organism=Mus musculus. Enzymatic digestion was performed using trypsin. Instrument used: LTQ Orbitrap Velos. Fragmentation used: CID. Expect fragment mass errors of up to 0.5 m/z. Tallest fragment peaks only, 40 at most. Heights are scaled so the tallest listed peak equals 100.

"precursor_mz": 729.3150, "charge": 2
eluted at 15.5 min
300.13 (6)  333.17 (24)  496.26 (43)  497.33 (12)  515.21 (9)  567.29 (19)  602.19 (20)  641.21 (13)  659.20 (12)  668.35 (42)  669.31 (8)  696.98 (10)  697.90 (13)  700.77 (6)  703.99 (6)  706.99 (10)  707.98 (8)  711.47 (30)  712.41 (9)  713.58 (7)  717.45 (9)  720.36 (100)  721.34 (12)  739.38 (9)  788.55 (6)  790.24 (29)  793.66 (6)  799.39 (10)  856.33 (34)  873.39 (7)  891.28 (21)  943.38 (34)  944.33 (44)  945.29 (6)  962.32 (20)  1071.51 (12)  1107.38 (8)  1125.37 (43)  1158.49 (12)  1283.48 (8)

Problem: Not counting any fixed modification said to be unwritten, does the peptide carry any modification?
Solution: Yes, namely N-ethylmaleimide on C1 and oxidation on M7.

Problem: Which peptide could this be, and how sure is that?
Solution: C[+125.0477]ASQAGM[+15.9949]TAYGTR, firm

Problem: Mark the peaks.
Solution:
  300.13 b2
  333.17 y3
  496.26 y4
  497.33 y4 iso1
  515.21 b4
  567.29 y5
  668.35 y6
  669.31 y6 iso1
  720.36 parent-H2O 2+
  790.24 b7
  873.39 b8-H2O
  891.28 b8
  943.38 y9
  944.33 b9-H2O
  962.32 b9
  1071.51 y10
  1107.38 b10-H2O
  1125.37 b10
  1158.49 y11
  1283.48 b12

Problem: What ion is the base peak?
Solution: mz=720.36; ion=parent-H2O 2+; description=the whole peptide after loss of water